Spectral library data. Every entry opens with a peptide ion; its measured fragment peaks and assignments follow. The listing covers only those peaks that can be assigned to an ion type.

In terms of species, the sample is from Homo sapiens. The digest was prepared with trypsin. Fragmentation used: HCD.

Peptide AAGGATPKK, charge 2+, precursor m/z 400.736
70.066,68(imm. P) 84.081,247(imm. K-NH3) 101.072,47(internal AG-CO) 115.087,999(a2) 129.066,65(internal AG) 129.103,270(y1-H2O) 130.087,132(y1-NH3) 143.082,763(b2)
147.113,212(y1) 155.081,20(internal AT-H2O) 173.093,12(internal AT) 186.088,63(internal AGG) 200.103,71(b3) 226.155,284(internal PK) 229.130,13(a4) 257.126,44(b4)
257.199,16(y2-H2O) 275.208,48(y2) 301.188,42(y6++) 320.692,19(y7-H2O++) 329.698,182(y7++) 356.209,14(y8-H2O++) 365.218,152(y8++) 372.261,335(y3)
473.309,70(y4) 526.333,15(y5-H2O) 544.349,40(y5) 601.367,92(y6) 640.377,74(y7-H2O) 658.389,523(y7) 729.426,59(y8)
Confidence: 0.99

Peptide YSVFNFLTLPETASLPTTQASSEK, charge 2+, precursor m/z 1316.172
262.119,32(internal FN) 332.161,25(b3-H2O) 375.203,14(internal NFL) 409.188,31(internal FNF) 450.221,25(y4) 521.258,28(y5) 522.271,17(internal FNFL) 594.255,21(b5-NH3)
611.283,13(b5) 649.315,25(y6) 740.340,15(b6-H2O) 741.329,35(b6-NH3) 750.364,28(y7) 758.351,36(b6) 853.429,13(b7-H2O) 854.411,24(b7-NH3)
871.436,27(b7) 930.454,23(y9-H2O) 948.465,406(y9) 954.473,90(b8-H2O) 972.483,27(b8) 1061.549,51(y10) 1067.558,66(b9-H2O) 1085.570,38(b9)
1148.582,81(y11) 1219.619,52(y12) 1320.667,55(y13) 1449.711,20(y14) 1528.752,45(y15-H2O) 1546.760,999(y15) 1659.846,133(y16) 1760.896,152(y17)
1873.980,62(y18) 2021.053,18(y19)
Confidence: 0.99

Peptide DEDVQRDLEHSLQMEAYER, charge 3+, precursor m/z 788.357
101.071,144(imm. Q) 102.055,105(imm. E) 104.053,54(imm. M) 110.072,999(imm. H) 136.076,232(imm. Y) 158.093,38(y1-NH3) 175.119,336(y1) 201.123,109(internal SL)
217.082,200(a2) 225.098,102(internal HS) 229.119,38(internal DL) 245.076,135(b2) 293.115,40(internal YE) 360.104,198(b3) 391.163,213(y6-NH3++) 538.265,238(y4)
619.274,140(b10++) 632.296,48(y10++) 653.788,138(b11-H2O++) 662.784,187(b11++) 667.303,132(y5) 710.323,42(b12-H2O++) 719.338,44(b12++) 744.347,47(y12-H2O++)
782.677,80(prec-NH3+++) 783.356,107(b13++) 798.344,375(y6) 858.361,183(b7) 908.389,51(y7-H2O) 909.380,170(y7-NH3) 926.404,328(y7) 971.447,46(b8)
1039.492,254(y8) 1100.485,534(b9) 1109.496,50(y9-NH3) 1126.519,280(y9)
Confidence: 0.99